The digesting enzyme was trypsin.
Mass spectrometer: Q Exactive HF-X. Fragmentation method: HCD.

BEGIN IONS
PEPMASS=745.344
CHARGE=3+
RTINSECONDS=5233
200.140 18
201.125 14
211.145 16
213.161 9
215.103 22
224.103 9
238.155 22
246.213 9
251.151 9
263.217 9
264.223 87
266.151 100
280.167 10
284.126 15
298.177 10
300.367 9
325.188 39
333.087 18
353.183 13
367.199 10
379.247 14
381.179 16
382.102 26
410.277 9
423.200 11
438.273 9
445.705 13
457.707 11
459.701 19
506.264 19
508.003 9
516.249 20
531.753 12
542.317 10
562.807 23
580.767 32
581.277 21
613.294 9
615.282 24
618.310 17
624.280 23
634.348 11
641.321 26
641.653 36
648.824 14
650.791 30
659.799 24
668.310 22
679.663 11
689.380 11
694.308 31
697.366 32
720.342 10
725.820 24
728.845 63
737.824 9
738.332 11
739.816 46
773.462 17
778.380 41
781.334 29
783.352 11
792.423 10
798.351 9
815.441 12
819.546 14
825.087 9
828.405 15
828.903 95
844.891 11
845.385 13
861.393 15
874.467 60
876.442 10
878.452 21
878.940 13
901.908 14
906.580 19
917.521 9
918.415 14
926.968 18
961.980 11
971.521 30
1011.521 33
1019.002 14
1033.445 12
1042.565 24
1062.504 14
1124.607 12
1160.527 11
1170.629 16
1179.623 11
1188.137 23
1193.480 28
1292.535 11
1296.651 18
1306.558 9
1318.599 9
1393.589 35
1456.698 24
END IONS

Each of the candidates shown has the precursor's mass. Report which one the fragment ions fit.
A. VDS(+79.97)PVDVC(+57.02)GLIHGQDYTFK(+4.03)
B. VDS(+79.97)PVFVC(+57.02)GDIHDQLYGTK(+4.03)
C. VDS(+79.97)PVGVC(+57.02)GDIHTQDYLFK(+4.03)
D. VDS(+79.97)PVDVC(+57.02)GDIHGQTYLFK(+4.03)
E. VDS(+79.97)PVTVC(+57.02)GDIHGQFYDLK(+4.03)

E.

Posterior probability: 99%
Annotated peaks:
y2	264.223
y3	379.247
y4	542.317
y5	689.380
y7	874.467
y8	1011.521
y8^2+	506.264
y9	1124.607
y9^2+	562.807
y11	1296.651
y11^2+	648.824
y12	1456.698
y12^2+	728.845
y13^2+	778.380
y14^2+	828.903
y16^2+	926.968
y16^3+	618.310
b2	215.103
b3	382.102
y2-H2O	246.213
y12-NH3^2+	720.342
y18-H3PO4^2+	1019.002
b3-H3PO4	284.126
b4-H3PO4	381.179
b18-H2O^2+	1033.445
PVT-H2O internal	280.167
PVT internal	298.177
C(+57.02)GD internal	333.087
GDIH internal	423.200